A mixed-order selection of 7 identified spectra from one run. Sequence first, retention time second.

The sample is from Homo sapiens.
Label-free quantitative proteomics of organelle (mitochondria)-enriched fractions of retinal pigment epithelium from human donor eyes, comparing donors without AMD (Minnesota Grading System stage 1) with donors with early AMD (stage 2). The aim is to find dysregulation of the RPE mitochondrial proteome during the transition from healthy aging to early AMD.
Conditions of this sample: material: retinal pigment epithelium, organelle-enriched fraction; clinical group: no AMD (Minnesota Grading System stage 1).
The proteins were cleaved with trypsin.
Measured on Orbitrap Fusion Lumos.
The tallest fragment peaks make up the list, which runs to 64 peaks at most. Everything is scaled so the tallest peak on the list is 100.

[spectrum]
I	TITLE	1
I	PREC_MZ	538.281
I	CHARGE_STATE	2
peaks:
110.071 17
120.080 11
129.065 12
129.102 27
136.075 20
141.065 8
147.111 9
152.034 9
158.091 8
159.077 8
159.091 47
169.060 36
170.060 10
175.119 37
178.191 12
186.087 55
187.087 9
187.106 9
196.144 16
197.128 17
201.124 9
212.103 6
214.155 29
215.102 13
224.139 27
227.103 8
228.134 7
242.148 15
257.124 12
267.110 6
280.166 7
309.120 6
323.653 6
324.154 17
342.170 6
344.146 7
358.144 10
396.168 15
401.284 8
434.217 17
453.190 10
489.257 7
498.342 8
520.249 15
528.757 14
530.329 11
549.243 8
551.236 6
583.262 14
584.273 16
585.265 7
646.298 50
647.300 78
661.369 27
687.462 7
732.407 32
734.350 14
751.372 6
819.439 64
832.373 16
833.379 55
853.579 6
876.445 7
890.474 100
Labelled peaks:
158.091,a2
169.060,b2-NH3
175.119,y1
186.087,b2
257.124,b3
401.284,y3
530.329,y4
661.369,y5
732.407,y6
819.439,y7
890.474,y8
Assignment: GQASAMELLR - 99%
Probable co-eluting peptide: QLWPDC(+57.02)VR (2+, m/z 537.26): b2 242.148, y3 434.217, y4 549.243, y5 646.298, y6 832.373
RT (min): 60.2

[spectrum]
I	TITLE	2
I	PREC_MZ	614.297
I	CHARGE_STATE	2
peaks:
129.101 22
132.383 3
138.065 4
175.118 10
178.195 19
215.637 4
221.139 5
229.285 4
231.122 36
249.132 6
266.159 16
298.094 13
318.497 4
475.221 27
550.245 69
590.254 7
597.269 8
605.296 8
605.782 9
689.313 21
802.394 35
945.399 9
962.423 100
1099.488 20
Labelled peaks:
175.118,y1
249.132,b2-NH3
266.159,b2
298.094,int HC(+57.02)
475.221,y4
550.245,y9++
590.254,y5
605.296,precursor-H2O++
605.782,precursor-NH3++
689.313,y6
802.394,y7
945.399,y8-NH3
962.423,y8
1099.488,y9
Assignment: KHC(+57.02)IVDNGER - 99%
RT (min): 21.8

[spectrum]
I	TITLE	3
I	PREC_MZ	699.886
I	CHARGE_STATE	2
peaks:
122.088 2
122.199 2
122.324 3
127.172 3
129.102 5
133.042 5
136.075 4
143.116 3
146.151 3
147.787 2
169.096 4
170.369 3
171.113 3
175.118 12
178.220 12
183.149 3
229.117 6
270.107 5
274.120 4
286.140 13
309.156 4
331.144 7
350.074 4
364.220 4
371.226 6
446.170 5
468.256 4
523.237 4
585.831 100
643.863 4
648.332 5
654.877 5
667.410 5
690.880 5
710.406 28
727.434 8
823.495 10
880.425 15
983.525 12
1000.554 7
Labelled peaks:
133.042,immonium C(cam)
143.116,int GL-CO
171.113,int GL
175.118,y1
229.117,b2
274.120,int LC(+57.02)
286.140,b3
331.144,int GLC(+57.02)
364.220,y5++
446.170,int DGLC(+57.02)
585.831,y9++
690.880,precursor-H2O++
710.406,y5-NH3
727.434,y5
823.495,y6-NH3
983.525,y7-NH3
1000.554,y7
Assignment: LDGLC(+57.02)IPLRWR - 98%
RT (min): 103.8

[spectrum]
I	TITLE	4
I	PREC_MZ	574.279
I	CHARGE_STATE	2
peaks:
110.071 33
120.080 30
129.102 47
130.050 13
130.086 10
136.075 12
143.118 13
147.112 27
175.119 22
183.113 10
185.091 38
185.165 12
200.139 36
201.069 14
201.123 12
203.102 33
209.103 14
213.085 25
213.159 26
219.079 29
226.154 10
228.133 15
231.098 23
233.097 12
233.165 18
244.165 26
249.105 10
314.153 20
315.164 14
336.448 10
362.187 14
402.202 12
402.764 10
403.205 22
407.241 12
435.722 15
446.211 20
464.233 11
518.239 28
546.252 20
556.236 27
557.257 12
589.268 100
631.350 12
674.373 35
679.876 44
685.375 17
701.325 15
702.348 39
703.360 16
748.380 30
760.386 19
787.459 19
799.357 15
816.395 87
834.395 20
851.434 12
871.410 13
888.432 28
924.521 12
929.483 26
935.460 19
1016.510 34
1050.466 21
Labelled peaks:
175.119,y1
201.069,b2-H2O
219.079,b2
314.153,b3-H2O
315.164,int SLN
403.205,y3
446.211,b4
518.239,y4
589.268,y5
702.348,y6
799.357,y7-NH3
816.395,y7
929.483,y8
1016.510,y9
Assignment: MSLNIADNNR - 99%
RT (min): 45.3

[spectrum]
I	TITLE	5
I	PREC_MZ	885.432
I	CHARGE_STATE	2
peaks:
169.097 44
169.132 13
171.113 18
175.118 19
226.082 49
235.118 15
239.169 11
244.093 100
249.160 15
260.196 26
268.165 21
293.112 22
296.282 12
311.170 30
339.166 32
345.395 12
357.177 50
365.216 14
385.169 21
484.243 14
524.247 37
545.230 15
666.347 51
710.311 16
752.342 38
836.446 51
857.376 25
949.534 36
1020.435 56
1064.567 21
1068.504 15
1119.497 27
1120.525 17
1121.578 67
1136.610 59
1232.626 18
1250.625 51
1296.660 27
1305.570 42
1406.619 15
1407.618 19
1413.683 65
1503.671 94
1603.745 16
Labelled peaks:
171.113,int LG
226.082,b2-H2O
244.093,b2
260.196,y2
293.112,int YE
339.166,b3-H2O
357.177,b3
666.347,y6
836.446,y8
949.534,y9
1064.567,y10
1121.578,y11
1232.626,y12-H2O
1250.625,y12
1413.683,y13
Assignment: ENIYEGDLGLGGYELK - 99%
Probable co-eluting peptide: APVPTGEVYFADSFDR (2+, m/z 885.92): b2 169.097, y1 175.118, b3 268.165, b4 365.216, y4 524.247, y6 710.311, y7 857.376, y8 1020.435, y11 1305.570, y12 1406.619, y13 1503.671
RT (min): 101.4

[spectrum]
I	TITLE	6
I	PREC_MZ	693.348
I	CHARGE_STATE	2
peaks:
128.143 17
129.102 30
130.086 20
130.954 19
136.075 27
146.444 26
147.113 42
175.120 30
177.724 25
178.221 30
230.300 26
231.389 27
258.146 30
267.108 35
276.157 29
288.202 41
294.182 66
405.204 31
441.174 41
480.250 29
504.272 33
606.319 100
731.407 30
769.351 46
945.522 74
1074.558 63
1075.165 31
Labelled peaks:
129.102,y1-H2O
130.086,y1-NH3
147.113,y1
258.146,y2-H2O
267.108,int HE
276.157,y2
405.204,y3
441.174,b4
504.272,y4
606.319,y10++
731.407,y6
769.351,b7
945.522,y8
1074.558,y9
Assignment: SSHETLNIVEEK - 99%
RT (min): 33.0

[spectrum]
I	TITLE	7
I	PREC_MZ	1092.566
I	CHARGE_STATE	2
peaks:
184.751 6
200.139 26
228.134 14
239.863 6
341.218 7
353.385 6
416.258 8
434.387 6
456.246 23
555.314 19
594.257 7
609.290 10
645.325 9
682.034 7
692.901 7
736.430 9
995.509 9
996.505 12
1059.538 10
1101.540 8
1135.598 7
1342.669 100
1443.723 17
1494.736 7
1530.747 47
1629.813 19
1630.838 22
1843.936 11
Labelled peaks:
200.139,a2
228.134,b2
341.218,b3
416.258,y3
456.246,b4
555.314,b5
645.325,y6
1059.538,y10
1342.669,y12
1443.723,y13
1530.747,y14
1629.813,y15
1843.936,y17
Assignment: NIIDVVSTPWTAELGGDQLR - 99%
RT (min): 139.8